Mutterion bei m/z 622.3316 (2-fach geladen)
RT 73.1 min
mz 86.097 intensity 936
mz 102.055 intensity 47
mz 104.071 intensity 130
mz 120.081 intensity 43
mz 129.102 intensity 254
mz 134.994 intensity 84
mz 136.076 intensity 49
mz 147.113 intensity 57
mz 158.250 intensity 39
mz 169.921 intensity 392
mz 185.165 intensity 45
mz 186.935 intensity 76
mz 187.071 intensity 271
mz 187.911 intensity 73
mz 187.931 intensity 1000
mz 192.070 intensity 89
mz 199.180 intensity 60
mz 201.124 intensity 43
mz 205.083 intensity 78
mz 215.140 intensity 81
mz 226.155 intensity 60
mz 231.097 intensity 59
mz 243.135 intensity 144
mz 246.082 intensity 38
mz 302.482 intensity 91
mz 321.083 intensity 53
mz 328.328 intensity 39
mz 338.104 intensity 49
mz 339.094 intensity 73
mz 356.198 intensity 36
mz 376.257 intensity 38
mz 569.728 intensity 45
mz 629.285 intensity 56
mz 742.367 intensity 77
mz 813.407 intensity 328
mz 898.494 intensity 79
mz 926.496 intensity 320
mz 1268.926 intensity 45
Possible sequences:
1. REDDILAIIEG [high, 99%]
Mods: none; Chemical formula: C53H90N14O20; Precursor mass error: +2.5 ppm; Intensity explained: 40%; Source protein: Co-chaperonin GroES (groES, A0A2Z6B311); Residues: 86-96; Residues the ladder does not order: R1-I5, E10-G11
Annotation:
m/z 86.097: immonium L/I
m/z 102.055: immonium E
m/z 187.071: y2-H2O
m/z 205.083: y2
m/z 629.285: b5
m/z 742.367: b6
m/z 813.407: b7
m/z 898.494: a8
m/z 926.496: b8

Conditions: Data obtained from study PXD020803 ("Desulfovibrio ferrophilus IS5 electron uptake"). Origin (species): Desulfovibrio ferrophilus. Recorded for this sample: strain: IS5; material: whole cells. Cleavage enzyme: trypsin. Data acquired on Q Exactive HF.